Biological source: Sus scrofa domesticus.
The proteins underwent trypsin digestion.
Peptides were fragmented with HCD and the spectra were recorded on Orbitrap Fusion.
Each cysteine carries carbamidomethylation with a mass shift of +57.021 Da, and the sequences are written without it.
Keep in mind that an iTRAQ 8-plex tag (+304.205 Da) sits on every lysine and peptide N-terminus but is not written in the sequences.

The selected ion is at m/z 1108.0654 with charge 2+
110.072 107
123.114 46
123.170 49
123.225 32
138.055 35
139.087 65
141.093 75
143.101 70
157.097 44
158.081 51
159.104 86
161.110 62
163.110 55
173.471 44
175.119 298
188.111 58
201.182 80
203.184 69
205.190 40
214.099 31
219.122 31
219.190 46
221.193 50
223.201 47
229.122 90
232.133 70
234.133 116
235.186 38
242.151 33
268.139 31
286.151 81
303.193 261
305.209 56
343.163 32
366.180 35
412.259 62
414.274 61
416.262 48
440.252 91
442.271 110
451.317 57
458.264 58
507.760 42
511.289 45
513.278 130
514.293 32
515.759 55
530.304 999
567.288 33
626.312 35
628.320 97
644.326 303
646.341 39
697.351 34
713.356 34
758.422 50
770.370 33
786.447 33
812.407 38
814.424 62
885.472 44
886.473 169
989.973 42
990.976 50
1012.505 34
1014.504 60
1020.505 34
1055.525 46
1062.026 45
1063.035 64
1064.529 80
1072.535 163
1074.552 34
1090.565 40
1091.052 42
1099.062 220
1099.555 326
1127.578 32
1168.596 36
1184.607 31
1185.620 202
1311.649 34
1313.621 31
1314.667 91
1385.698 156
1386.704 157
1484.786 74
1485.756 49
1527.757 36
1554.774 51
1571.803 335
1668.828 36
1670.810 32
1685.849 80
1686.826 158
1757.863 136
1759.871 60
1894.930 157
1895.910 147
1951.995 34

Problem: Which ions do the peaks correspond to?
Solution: 110.072 = imm. H, 175.119 = y1, 242.151 = int(QI), 286.151 = y2-NH3, 343.163 = int(IDN), 416.262 = y3, 458.264 = b1, 511.289 = b2-H2O, 513.278 = y4-NH3, 530.304 = y4, 626.312 = b3-H2O, 644.326 = b3, 713.356 = b4-H2O, 758.422 = y6, 886.473 = y7, 1012.505 = b7-H2O, 1072.535 = y9, 1099.062 = precursor-H2O++, 1099.555 = precursor-NH3++, 1168.596 = y10-NH3, 1185.620 = y10, 1311.649 = b10-H2O, 1314.667 = y11, 1385.698 = y12, 1386.704 = y12 isotope, 1484.786 = y13, 1554.774 = y14-NH3, 1571.803 = y14, 1686.826 = y15, 1757.863 = y16, 1894.930 = b15-H2O, 1895.910 = b15-NH3

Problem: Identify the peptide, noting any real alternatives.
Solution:
1) H[+15.9949]ADSVAELGEQIDNLQR	good

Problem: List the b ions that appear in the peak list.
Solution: b1 and b3.